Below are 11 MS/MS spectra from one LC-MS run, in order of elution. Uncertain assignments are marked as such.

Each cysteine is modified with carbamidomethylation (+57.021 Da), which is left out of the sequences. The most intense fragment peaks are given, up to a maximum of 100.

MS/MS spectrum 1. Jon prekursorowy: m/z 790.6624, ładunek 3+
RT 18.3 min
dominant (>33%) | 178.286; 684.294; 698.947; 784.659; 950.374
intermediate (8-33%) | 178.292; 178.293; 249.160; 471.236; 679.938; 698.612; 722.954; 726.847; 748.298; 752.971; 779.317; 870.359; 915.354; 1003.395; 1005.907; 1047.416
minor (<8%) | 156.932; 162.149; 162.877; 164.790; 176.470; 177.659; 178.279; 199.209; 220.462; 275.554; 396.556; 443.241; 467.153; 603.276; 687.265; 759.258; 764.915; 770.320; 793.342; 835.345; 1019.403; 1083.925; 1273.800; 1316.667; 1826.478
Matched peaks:
mz,ion
684.294,y11^2+
770.320,y13^2+ +GD
870.359,y15^2+ +AE
950.374,y16^2+ +C
1047.416,y18^2+ +GH
698.612,y18^3+
752.971,y19^3+ +Y
471.236,b4
1003.395,b9
915.354,b15^2+
1019.403,b17^2+ +AH
1083.925,b18^2+ +E
249.160,a2
443.241,a4
784.659,precursor-H2O^3+
698.947,y18^3+ 13C
Potential peptides:
1. LYGHCAEGDCREDEHAHEGK (prob. 0.90)
Precursor mass error: +4.4 ppm
Share of listed intensity explained: 49%
Cleavages seen: 9 of 19
Taxon: Escherichia coli
Termini: one end was not made by the enzyme
Order not fixed by the main ion series: G3-H4, A6-E7, G8-D9, C10-H15, A16-H17, G19-K20

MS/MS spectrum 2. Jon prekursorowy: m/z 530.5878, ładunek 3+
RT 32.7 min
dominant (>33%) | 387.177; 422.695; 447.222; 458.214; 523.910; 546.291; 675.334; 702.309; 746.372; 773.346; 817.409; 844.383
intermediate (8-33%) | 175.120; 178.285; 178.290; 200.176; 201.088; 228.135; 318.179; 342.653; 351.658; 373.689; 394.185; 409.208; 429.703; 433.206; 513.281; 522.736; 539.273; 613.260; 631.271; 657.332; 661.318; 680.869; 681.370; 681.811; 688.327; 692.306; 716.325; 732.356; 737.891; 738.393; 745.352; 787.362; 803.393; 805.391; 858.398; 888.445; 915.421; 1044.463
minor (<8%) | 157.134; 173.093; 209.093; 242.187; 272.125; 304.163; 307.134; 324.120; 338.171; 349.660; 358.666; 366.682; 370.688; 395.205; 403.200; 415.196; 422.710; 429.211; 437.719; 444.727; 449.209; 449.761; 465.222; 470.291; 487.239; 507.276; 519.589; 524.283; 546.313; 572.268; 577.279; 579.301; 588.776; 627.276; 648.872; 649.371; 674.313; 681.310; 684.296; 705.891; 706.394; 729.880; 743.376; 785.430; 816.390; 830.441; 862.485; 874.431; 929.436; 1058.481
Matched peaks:
mz,ion
175.120,y1 +R
318.179,y2 +E(me)
447.222,y3 +E
546.291,y4 +V
675.334,y5 +E
338.171,y5^2+
746.372,y6 +A
373.689,y6^2+
817.409,y7 +A
409.208,y7^2+
888.445,y8 +A
444.727,y8^2+
415.196,b3 +REE
631.271,b5 +ES
702.309,b6 +A
351.658,b6^2+
773.346,b7 +A
387.177,b7^2+
844.383,b8 +A
422.695,b8^2+
915.421,b9 +A
458.214,b9^2+
1044.463,b10 +E
522.736,b10^2+
572.268,b11^2+ +V
429.211,y3-H2O
613.260,b5-H2O
307.134,b5-H2O^2+
684.296,b6-H2O
342.653,b6-H2O^2+
449.209,b9-H2O^2+
674.313,a6
745.352,a7
816.390,a8
173.093,internal AE-CO
201.088,internal AE
272.125,internal AAE
Potential peptides:
1. REEESAAAAEVEE(me)R (prob. 0.55)
2. REEESAAAAEVE(me)ER (prob. 0.30)
The fragments leave the site open.
Taxon: Escherichia coli

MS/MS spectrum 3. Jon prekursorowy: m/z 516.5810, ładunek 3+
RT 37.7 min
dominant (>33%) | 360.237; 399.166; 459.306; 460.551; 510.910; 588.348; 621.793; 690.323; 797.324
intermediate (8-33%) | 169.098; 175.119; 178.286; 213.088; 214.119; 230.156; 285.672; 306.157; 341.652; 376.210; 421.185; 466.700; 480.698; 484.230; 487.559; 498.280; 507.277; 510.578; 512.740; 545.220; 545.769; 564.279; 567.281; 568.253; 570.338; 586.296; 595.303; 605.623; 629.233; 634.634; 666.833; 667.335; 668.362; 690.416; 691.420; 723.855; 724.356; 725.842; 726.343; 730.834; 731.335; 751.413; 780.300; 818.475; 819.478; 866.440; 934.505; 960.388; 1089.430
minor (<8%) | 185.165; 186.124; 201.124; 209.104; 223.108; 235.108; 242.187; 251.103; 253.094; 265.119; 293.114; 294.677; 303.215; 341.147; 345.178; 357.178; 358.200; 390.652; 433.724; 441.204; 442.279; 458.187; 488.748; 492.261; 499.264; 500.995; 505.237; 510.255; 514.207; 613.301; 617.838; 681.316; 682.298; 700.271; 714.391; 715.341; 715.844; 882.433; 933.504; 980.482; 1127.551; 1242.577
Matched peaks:
mz,ion
175.119,y1 +R
303.215,y2 +K
360.237,y3 +G
459.306,y4 +V
230.156,y4^2+
588.348,y5 +E
294.677,y5^2+
751.413,y6 +Y
376.210,y6^2+
866.440,y7 +D
433.724,y7^2+
980.482,y8 +N
1127.551,y9 +F
564.279,y9^2+
1242.577,y10 +D
621.793,y10^2+
690.323,y11^2+ +H
460.551,y11^3+
725.842,y12^2+ +A
484.230,y12^3+
169.098,b2 +PA
306.157,b3 +H
421.185,b4 +D
568.253,b5 +F
682.298,b6 +N
341.652,b6^2+
797.324,b7 +D
399.166,b7^2+
960.388,b8 +Y
480.698,b8^2+
1089.430,b9 +E
545.220,b9^2+
442.279,y4-NH3
570.338,y5-H2O
285.672,y5-H2O^2+
681.316,y11-H2O^2+
780.300,b7-NH3
390.652,b7-NH3^2+
510.578,precursor-H2O^3+
510.910,precursor-NH3^3+
186.124,internal GK
209.104,internal AH
253.094,internal HD
265.119,internal YE-CO
293.114,internal YE
514.207,internal HDFN
726.343,y12^2+ 13C
Potential peptides:
1. PAHDFNDYEVGKR (prob. 0.99)
Precursor mass error: +3.0 ppm
Share of listed intensity explained: 65%
Cleavages seen: 12 of 12
Taxon: Escherichia coli
Termini: one end was not made by the enzyme
Order not fixed by the main ion series: none

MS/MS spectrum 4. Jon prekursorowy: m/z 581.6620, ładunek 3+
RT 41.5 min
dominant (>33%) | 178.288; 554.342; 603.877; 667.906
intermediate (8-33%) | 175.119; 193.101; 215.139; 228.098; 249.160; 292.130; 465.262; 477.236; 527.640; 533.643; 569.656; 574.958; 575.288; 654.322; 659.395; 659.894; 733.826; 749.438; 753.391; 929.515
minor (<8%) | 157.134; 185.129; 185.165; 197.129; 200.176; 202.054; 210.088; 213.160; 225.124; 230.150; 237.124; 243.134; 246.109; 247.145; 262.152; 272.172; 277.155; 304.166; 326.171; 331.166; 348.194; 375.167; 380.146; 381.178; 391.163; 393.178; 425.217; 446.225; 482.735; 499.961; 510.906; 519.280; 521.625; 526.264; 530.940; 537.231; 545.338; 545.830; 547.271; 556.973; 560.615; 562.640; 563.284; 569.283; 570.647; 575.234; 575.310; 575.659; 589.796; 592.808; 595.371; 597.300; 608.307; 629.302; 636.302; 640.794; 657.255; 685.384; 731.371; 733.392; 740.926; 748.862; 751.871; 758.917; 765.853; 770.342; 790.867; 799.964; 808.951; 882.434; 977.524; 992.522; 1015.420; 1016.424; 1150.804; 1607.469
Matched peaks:
mz,ion
175.119,y1 +R
554.342,y9^2+
603.877,y10^2+ +V
667.906,y11^2+ +Q
749.438,y12^2+ +Y
499.961,y12^3+
799.964,y13^2+ +T
533.643,y13^3+
246.109,b3 +GST
537.231,b5 +YQ
636.302,b6 +V
545.338,y9-H2O^2+
545.830,y9-NH3^2+
659.395,y11-NH3^2+
740.926,y12-NH3^2+
228.098,b3-H2O
391.163,b4-H2O
608.307,a6
575.659,precursor-H2O^3+
326.171,internal PVE
375.167,internal TYQ-H2O
393.178,internal TYQ
659.894,y11-NH3^2+ 13C
Potential peptides:
1. GSTYQVPVEVRPVRR (prob. 0.90)
Precursor mass error: +3.1 ppm
Share of listed intensity explained: 39%
Cleavages seen: 6 of 14
Taxon: Escherichia coli
Termini: one end was not made by the enzyme
Order not fixed by the main ion series: G1-S2, P7-R14

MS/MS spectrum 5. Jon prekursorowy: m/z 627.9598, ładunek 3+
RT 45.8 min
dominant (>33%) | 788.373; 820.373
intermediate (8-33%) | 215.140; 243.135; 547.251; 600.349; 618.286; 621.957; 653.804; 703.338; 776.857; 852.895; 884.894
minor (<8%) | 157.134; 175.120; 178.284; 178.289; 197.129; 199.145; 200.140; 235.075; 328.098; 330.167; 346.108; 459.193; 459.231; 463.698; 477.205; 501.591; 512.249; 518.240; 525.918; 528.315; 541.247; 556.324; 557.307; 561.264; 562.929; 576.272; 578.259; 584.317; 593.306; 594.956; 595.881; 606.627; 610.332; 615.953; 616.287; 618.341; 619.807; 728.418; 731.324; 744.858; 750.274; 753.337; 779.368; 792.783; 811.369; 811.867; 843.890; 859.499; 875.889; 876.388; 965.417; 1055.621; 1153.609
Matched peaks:
mz,ion
175.120,y1 +R
753.337,y5
965.417,y7 +PD
561.264,y8^2+ +R
618.286,y9^2+ +N
653.804,y10^2+ +A
703.338,y11^2+ +V
776.857,y12^2+ +M(ox)
820.373,y13^2+ +S
547.251,y13^3+
884.894,y14^2+ +E
243.135,b2 +IE
330.167,b3 +S
477.205,b4 +M(ox)
576.272,b5 +V
459.231,b8^2+ +ANR
518.240,y4-NH3
744.858,y12-CH4SO^2+
788.373,y13-CH4SO^2+
811.369,y13-H2O^2+
811.867,y13-NH3^2+
852.895,y14-CH4SO^2+
875.889,y14-H2O^2+
876.388,y14-NH3^2+
459.193,b4-H2O
215.140,a2
606.627,precursor-CH4SO^3+
621.957,precursor-H2O^3+
235.075,internal SM(ox)
Potential peptides:
1. IESM(ox)VANRPDW(diox)CISR (prob. 0.90)
Precursor mass error: +3.5 ppm
Share of listed intensity explained: 79%
Cleavages seen: 10 of 14
Taxon: Escherichia coli
Order not fixed by the main ion series: P9-D10, W11-S14

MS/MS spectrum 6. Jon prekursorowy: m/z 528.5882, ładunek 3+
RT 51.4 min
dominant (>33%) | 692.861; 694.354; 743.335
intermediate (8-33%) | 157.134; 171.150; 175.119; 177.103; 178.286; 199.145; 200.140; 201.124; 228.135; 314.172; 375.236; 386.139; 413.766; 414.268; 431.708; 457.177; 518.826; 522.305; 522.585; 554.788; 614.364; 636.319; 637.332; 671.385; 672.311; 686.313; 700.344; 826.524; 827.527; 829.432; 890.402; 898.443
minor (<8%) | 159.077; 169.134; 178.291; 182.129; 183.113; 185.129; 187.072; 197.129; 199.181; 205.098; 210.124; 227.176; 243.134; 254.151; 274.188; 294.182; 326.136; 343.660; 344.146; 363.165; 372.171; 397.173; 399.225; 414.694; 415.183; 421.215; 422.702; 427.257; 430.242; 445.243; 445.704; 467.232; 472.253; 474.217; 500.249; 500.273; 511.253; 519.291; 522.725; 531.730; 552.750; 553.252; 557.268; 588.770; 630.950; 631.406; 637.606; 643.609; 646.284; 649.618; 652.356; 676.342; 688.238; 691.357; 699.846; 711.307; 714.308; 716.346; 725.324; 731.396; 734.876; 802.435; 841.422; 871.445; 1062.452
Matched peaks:
mz,ion
175.119,y1 +R
274.188,y2 +V
375.236,y3 +T
522.305,y4 +F
637.332,y5 +D
694.354,y6 +G
841.422,y7 +F
421.215,y7^2+
898.443,y8 +G
500.249,b4
557.268,b5 +G
686.313,b6 +E
343.660,b6^2+
743.335,b7 +G
372.171,b7^2+
890.402,b8 +F
445.704,b8^2+
474.217,b9^2+ +G
1062.452,b10 +D
531.730,b10^2+
676.342,y6-H2O
725.324,b7-H2O
363.165,b7-H2O^2+
522.725,b10-H2O^2+
472.253,a4
522.585,precursor-H2O^3+
Potential peptides:
1. E(me)REAGEGFGDFTVR (prob. 0.35)
2. ERE(me)AGEGFGDFTVR (prob. 0.35)
3. ER(me)EAGEGFGDFTVR (prob. 0.20)
The fragments leave the site open.
Taxon: Escherichia coli

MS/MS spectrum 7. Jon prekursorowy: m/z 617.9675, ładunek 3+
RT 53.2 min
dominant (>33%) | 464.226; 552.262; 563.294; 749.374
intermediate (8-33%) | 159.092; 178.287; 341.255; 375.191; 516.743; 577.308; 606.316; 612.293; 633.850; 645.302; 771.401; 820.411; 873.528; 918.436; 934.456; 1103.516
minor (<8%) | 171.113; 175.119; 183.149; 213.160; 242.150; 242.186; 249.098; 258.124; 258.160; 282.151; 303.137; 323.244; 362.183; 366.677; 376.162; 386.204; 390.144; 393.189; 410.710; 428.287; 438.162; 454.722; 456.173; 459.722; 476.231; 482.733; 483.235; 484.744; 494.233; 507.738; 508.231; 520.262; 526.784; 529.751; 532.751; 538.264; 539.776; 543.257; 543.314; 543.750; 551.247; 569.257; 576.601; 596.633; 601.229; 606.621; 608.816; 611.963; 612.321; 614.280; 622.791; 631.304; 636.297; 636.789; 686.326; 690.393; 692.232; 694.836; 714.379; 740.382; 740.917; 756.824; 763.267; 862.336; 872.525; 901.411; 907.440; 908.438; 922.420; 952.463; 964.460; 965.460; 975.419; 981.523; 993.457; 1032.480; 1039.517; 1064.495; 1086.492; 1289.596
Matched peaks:
mz,ion
175.119,y1 +R
393.189,y2 +W(diox)
464.226,y3 +A
563.294,y4 +V
282.151,y4^2+
749.374,y5 +W
375.191,y5^2+
820.411,y6 +A
410.710,y6^2+
934.456,y7 +N
242.186,b2 +KI
341.255,b3 +V
428.287,b4 +S
543.314,b5 +D
714.379,b7 +GN
771.401,b8 +G
386.204,b8^2+
918.436,b9 +M(ox)
459.722,b9^2+
1032.480,b10 +N
516.743,b10^2+
1103.516,b11 +A
552.262,b11^2+
1289.596,b12 +W
645.302,b12^2+
694.836,b13^2+ +V
376.162,y2-NH3
366.677,y5-NH3^2+
323.244,b3-H2O
901.411,b9-NH3
507.738,b10-H2O^2+
508.231,b10-NH3^2+
1039.517,b11-CH4SO
1086.492,b11-NH3
543.257,b11-H2O^2+
543.750,b11-NH3^2+
636.297,b12-H2O^2+
636.789,b12-NH3^2+
686.326,b13-NH3^2+
596.633,precursor-CH4SO^3+
611.963,precursor-H2O^3+
612.293,precursor-NH3^3+
171.113,internal VA
213.160,internal IV
258.124,internal AW
390.144,internal GM(ox)NA
159.092,imm. W
Potential peptides:
1. KIVSDGNGM(ox)NAWVAW(diox)R (prob. 0.90)
Precursor mass error: +3.9 ppm
Share of listed intensity explained: 69%
Cleavages seen: 13 of 15
Taxon: Gallus gallus
Order not fixed by the main ion series: K1-I2, G6-N7

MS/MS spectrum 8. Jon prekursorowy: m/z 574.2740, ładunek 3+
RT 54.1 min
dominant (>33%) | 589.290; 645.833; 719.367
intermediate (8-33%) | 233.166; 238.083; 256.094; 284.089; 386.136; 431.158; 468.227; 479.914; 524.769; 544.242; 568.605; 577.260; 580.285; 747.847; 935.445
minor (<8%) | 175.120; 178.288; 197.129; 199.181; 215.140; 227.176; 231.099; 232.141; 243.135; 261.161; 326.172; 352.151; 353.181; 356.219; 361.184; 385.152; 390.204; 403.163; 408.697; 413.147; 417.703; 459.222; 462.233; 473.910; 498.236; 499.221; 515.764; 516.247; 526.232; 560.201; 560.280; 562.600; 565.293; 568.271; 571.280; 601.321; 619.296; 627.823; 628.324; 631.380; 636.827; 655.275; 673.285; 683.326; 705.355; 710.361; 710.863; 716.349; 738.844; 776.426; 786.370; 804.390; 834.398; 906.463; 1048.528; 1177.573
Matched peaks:
mz,ion
175.120,y1 +R
232.141,y2 +G
361.184,y3 +E
462.233,y4 +T
577.260,y5 +D
705.355,y6 +K
353.181,y6^2+
834.398,y7 +E
417.703,y7^2+
935.445,y8 +T
468.227,y8^2+
1048.528,y9 +I
524.769,y9^2+
1177.573,y10 +E
589.290,y10^2+
645.833,y11^2+ +I
719.367,y12^2+ +F
479.914,y12^3+
284.089,b3 +N(-nh3)GE
431.158,b4 +F
544.242,b5 +I
673.285,b6 +E
786.370,b7 +I
408.697,y7-H2O^2+
459.222,y8-H2O^2+
515.764,y9-H2O^2+
580.285,y10-H2O^2+
636.827,y11-H2O^2+
710.361,y12-H2O^2+
413.147,b4-H2O
526.232,b5-H2O
655.275,b6-H2O
256.094,a3
403.163,a4
516.247,a5
568.271,precursor-H2O^3+
197.129,internal IT-H2O
215.140,internal IT
231.099,internal TE
233.166,internal FI-CO
243.135,internal IE
261.161,internal FI
356.219,internal IEI
390.204,internal EFI
568.605,precursor-H2O^3+ 13C
710.863,y12-H2O^2+ 13C
Potential peptides:
1. N(-nh3)GEFIEITEKDTEGR (prob. 0.70)

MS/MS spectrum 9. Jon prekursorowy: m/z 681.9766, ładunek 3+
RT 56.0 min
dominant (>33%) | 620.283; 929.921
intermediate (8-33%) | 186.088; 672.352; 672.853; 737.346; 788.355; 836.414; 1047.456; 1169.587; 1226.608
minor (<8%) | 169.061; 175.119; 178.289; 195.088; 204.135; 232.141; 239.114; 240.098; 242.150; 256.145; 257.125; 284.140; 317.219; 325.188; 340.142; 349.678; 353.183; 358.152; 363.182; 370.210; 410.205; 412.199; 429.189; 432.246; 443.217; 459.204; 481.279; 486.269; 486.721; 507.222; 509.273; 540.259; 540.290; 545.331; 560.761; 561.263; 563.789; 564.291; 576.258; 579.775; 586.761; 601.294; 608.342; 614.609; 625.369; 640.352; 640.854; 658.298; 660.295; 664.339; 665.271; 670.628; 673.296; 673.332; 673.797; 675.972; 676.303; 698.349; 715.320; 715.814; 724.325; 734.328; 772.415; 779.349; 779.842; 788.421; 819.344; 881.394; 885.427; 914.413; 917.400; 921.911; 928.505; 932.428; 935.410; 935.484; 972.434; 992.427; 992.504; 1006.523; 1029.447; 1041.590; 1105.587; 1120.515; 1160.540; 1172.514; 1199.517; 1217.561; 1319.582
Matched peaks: none
Potential peptides: none found

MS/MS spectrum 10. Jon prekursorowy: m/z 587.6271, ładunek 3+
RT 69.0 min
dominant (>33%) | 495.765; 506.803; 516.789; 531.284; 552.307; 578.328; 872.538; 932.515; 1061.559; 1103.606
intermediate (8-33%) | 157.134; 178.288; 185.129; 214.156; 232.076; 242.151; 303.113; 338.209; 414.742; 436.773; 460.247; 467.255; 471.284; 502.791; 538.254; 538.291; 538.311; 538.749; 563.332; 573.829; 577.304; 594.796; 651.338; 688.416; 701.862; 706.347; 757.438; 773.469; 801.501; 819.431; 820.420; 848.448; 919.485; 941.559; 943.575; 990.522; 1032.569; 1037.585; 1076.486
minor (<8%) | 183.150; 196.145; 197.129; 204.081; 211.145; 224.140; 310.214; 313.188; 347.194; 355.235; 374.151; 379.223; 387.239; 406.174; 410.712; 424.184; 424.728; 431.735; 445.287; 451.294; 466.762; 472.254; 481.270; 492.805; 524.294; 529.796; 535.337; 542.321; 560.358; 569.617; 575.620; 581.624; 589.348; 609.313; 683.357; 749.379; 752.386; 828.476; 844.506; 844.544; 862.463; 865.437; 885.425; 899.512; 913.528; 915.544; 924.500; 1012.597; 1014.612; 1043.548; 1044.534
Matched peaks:
mz,ion
472.254,y4
609.313,y5 +H
885.425,y7 +FE
538.254,y8^2+ +W(kyn)
594.796,y9^2+ +L
651.338,y10^2+ +L
701.862,y11^2+ +T
752.386,y12^2+ +T
581.624,precursor-H2O^3+
Potential peptides:
1. EGATTLLW(kyn)FEHPAER (prob. 0.40)

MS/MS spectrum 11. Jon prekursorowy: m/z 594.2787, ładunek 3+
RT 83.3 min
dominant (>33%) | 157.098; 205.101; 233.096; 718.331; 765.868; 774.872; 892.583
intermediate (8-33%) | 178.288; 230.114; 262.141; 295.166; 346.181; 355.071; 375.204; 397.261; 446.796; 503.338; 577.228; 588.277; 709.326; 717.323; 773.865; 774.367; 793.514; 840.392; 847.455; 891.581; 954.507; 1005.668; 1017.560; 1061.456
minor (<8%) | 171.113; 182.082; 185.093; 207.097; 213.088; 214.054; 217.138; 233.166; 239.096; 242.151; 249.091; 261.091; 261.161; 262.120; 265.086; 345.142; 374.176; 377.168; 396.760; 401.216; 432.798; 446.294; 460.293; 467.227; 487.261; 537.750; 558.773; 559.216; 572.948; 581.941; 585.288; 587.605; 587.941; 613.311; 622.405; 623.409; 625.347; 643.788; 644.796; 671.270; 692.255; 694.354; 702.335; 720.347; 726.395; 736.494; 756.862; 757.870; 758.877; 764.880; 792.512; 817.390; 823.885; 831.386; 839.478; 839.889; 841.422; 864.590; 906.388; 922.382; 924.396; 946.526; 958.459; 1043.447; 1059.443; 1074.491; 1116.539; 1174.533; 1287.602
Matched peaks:
mz,ion
262.141,y2 +DK
377.168,y3 +D
924.396,y7
1061.456,y8 +H
1174.533,y9 +I
644.796,y10^2+ +N
718.331,y11^2+ +F
774.872,y12^2+ +L
840.392,y13^2+ +M
233.096,b2 +TM
346.181,b3 +L
577.228,y4-H2O
692.255,y5-H2O
906.388,y7-H2O
1043.447,y8-H2O
709.326,y11-H2O^2+
765.868,y12-H2O^2+
831.386,y13-H2O^2+
585.288,b10-NH3^2+
205.101,a2
588.277,precursor-H2O^3+
233.166,internal LF-CO
261.161,internal LF
262.120,internal FN
375.204,internal LFN
467.227,internal HTLD
Potential peptides:
1. TMLFNIHTLDW(diox)DDK (prob. 0.90)
Precursor mass error: +0.3 ppm
Share of listed intensity explained: 45%
Cleavages seen: 9 of 13
Taxon: Escherichia coli
Order not fixed by the main ion series: T8-W11, D13-K14

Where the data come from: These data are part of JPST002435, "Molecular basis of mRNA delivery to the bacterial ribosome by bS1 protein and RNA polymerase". Sample species: Escherichia coli. Conditions of this sample: fraction: peptide SEC fraction 11. Peptides were produced with trypsin as the protease. The mass spectrometer used was Orbitrap Fusion Lumos, with HCD as the fragmentation method.